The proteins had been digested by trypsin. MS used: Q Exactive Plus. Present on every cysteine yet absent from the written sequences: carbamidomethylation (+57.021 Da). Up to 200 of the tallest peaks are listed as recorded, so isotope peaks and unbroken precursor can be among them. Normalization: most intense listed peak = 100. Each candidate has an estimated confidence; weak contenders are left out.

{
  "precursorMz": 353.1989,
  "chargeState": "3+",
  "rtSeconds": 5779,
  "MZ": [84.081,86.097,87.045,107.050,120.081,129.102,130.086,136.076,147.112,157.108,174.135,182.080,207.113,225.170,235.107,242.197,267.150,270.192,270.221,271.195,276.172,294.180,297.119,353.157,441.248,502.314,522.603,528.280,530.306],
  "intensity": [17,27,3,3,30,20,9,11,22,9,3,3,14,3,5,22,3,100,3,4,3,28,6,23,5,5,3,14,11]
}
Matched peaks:
147.11	y1 +K
294.18	y2 +F
441.25	y3 +F
528.28	y4 +S
270.19	b2 +RI
530.31	b4 +PY
129.10	y1-H2O
130.09	y1-NH3
242.20	a2
502.31	a4
207.11	internal SF-CO
235.11	internal SF
84.08	K-NH3 immonium
86.10	L/I immonium
120.08	F immonium
136.08	Y immonium
271.20	b2 isotope
Top candidate: RIPYSFFK - confident, 99%
Modified residues: none
Formula: C53H76N12O11
Calculated mass: 1056.5757 Da
Error: -0.7 ppm
Share of listed intensity explained: 84%
Bonds covered: 5 of 7
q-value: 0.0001
Observed mass: 1056.575 Da
Stretches of unproven order: R1-I2, P3-Y4